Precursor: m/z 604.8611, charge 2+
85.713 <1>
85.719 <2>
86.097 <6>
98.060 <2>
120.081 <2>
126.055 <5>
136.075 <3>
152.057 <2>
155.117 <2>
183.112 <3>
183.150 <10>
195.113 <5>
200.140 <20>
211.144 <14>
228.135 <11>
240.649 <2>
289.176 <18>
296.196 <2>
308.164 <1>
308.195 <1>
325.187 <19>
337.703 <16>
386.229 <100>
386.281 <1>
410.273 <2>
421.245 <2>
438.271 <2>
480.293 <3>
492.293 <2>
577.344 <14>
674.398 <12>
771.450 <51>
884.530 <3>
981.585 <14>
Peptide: NLPLPPPPPPR(+14.02)
Confidence: 0.99
PTMs: methylation on R11; Molecular formula: C58H93N15O13; Cleavages seen: 6 of 10; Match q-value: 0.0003; From protein: Heterogeneous nuclear ribonucleoprotein K (HNRNPK, P61978); Taxon: Homo sapiens; Residues the ladder does not order: N1-L2, P8-R11
Fragment ions: y7++ 386.23, y7 771.45, a2 200.14, b3 325.19, y5++ 289.18, y6++ 337.70, LP internal 211.14, y5 577.34, y9 981.59, y6 674.40, b2 228.14, LP-CO internal 183.15, Imm-L/I 86.10, PP internal 195.11, y4 480.29, y8 884.53, b4 438.27, b4-NH3 421.25, a4 410.27, PLP internal 308.20, b3-NH3 308.16

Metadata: The sample was obtained from Homo sapiens. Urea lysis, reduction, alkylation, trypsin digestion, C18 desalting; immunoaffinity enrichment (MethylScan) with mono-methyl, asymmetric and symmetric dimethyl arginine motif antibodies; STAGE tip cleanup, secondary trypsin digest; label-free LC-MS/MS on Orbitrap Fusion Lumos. Proteolytic enzyme: trypsin. Fragmentation mode: HCD.